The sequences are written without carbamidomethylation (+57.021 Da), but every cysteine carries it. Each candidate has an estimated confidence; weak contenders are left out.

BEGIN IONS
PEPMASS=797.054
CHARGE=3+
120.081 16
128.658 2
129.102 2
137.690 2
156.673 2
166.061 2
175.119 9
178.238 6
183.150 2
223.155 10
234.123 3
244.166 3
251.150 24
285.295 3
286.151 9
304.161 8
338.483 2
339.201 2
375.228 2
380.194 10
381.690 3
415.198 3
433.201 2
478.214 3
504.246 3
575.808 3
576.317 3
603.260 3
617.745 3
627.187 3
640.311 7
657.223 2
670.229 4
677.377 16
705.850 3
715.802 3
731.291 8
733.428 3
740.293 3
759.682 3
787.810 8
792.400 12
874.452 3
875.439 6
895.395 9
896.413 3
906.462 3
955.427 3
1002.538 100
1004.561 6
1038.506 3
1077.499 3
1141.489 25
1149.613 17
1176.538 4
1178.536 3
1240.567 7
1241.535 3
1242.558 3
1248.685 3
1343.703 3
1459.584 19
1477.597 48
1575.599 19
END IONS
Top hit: LHELM(+15.99)GEEADVFPIDNRYPK
Assignment confidence: 99%
Next best: none in contention
Matched intensity: 52%
Backbone bonds with an ion: 10 of 19
Organism: Trichoplusia ni
Measured neutral mass: 2388.140 Da
Order taken from the database: L1-H2, L4-M5, G6-E8, A9-D10, P13-I14, N16-Y18, P19-K20
Assigned peaks:
- y8+, 1002.538
- b10+, 1141.489
- b2+, 251.150
- y9+, 1149.613
- y5+, 677.377
- immonium F, 120.081
- y6+, 792.400
- b3+, 380.194
- a2+, 223.155
- b11+, 1240.567
- b5+, 640.311
- y15++, 875.439
- y10+, 1248.685
- b8+, 955.427
- b5-CH4SO+, 576.317
- b8++, 478.214
- y2+, 244.166
- y1-H2O+, 129.102

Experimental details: The study's record names Spodoptera frugiperda and Trichoplusia ni. Digestion of the proteins employed trypsin. Multiply charged fragments may be listed at their singly charged m/z, since the data were charge-deconvoluted.